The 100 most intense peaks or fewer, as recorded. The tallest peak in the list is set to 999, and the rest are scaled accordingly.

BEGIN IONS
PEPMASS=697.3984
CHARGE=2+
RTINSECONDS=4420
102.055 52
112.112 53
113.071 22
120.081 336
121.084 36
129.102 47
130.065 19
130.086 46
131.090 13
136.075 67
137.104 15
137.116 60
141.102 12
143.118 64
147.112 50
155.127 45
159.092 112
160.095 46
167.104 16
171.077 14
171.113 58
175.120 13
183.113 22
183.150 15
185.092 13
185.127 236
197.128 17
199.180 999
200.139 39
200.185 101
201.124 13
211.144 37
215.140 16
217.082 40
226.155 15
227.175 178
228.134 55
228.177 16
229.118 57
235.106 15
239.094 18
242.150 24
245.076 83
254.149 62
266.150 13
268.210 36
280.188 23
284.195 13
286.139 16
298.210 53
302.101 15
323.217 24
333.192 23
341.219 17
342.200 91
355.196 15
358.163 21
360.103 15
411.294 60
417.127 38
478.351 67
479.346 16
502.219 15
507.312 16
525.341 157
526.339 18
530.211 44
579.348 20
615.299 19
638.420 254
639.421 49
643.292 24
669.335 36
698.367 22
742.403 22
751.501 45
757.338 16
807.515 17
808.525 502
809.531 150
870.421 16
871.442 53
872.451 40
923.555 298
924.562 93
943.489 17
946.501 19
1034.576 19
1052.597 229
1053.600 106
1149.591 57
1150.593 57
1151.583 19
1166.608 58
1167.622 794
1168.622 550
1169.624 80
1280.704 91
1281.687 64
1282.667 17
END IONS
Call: IIDEDGLLNLIR(+10.01) (0.99)
Modifications: a heavy SILAC label on R12
Molecular formula: C55[13C]6H106N12[15N]4O20
Calculated monoisotopic mass: 1392.7852 Da
Explained intensity: 74%
Bonds covered: 11 of 11
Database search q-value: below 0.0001
Taxon: Homo sapiens
Observed mass: 1392.782 Da
Order taken from the database: none
Ions assigned: 102.055 [imm E] | 143.118 [internal GL-CO] | 171.113 [internal GL] | 185.127 [y1] | 199.180 [a2] | 200.139 [internal LN-CO] | 200.185 [a2 isotope] | 201.124 [internal ID-CO] | 217.082 [internal DE-CO] | 227.175 [b2] | 228.134 [internal LN] | 228.177 [b2 isotope] | 229.118 [internal ID] | 245.076 [internal DE] | 284.195 [internal GLL] | 286.139 [internal DGL] | 298.210 [y2] | 341.219 [internal LLN] | 342.200 [b3] | 358.163 [internal IDE] | 360.103 [internal DED] | 411.294 [y3] | 417.127 [internal DEDG] | 525.341 [y4] | 526.339 [y4 isotope] | 615.299 [a6] | 638.420 [y5] | 639.421 [y5 isotope] | 643.292 [b6] | 751.501 [y6] | 808.525 [y7] | 809.531 [y7 isotope] | 923.555 [y8] | 924.562 [y8 isotope] | 1034.576 [y9-H2O] | 1052.597 [y9] | 1053.600 [y9 isotope] | 1150.593 [y10-NH3] | 1167.622 [y10] | 1168.622 [y10 isotope] | 1169.624 [y10 2nd isotope] | 1280.704 [y11]

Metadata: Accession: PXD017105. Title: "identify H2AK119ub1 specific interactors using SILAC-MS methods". This one is from Homo sapiens. Experimental condition: strain: HEK293T; material: nuclear extract pull-down; extract: mononucleosome pull-down, in-gel digest; bait: H2AK119ub1 mononucleosome and unmodified H2A mononucleosome mixed. Proteolysis was carried out with trypsin. Precursors were fragmented using HCD; instrument: Q Exactive.